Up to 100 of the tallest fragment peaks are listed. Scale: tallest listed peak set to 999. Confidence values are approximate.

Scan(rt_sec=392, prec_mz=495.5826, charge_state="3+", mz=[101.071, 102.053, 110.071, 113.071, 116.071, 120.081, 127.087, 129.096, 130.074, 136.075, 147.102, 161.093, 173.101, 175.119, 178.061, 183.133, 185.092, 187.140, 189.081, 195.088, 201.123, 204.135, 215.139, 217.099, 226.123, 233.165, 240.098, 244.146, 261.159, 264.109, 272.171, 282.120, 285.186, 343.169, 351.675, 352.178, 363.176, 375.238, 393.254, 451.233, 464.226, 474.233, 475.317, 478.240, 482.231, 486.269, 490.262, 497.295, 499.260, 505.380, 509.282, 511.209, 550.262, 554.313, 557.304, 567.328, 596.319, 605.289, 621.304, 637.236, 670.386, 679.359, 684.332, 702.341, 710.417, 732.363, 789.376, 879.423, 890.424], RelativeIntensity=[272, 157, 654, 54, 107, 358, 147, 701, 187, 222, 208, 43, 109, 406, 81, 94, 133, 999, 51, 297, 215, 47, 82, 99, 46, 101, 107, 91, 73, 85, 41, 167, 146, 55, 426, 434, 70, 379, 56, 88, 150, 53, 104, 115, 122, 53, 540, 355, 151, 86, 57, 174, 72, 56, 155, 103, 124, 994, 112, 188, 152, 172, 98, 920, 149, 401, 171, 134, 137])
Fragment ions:
175.119,y1
375.238,y3
490.262,y4
605.289,y5
702.341,y6
351.675,y6²⁺
789.376,y7
890.424,y8
215.139,b2
684.332,y6-H2O
478.240,b5-H2O
185.092,int. SP
195.088,int. GH
201.123,int. VT
264.109,int. GHS-H2O
282.120,int. GHS
110.071,H immonium
Candidates:
* TIGHSVTSPDDTVR 99%
PTMs: none
Error: -0.5 ppm
Intensity explained: 41%
Bonds covered: 8 of 13
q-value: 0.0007
Observed mass: 1483.726 Da
Order not fixed by the main ion series: T1-I2, G3-V6, T12-V13

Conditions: Digestion of the proteins employed trypsin.